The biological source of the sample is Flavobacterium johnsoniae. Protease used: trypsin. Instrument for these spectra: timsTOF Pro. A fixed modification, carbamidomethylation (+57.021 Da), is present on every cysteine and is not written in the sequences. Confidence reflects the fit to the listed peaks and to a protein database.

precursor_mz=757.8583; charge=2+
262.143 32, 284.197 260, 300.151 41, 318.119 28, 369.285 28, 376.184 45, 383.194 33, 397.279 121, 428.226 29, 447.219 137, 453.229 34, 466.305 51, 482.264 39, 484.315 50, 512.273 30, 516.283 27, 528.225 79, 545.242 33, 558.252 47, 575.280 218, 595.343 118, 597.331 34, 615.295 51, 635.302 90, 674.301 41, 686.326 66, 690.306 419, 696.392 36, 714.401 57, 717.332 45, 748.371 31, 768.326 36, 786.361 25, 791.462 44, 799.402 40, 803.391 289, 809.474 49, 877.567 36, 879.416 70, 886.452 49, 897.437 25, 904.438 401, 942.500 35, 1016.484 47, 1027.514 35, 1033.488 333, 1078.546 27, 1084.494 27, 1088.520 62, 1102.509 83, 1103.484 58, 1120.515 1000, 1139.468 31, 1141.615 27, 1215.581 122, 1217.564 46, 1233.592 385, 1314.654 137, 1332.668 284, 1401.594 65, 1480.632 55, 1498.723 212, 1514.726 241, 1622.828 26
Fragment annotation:
ion	m/z
y6	635.302
y7	748.371
y8	879.416
b11-CH4SO	1217.564
Candidate peptides:
1) M(+15.99)FQNVMLGETNSK (prob. 55%)
2) MFQNVM(+15.99)LGETNSK (prob. 35%)
Same sequence; the site is what is uncertain.
Protein match: NADH dehydrogenase subunit M (SAMN05444388_101716, A0A1M5H613); Protein positions: 419-431; Species: Flavobacterium johnsoniae; Neutral mass: 1513.702 Da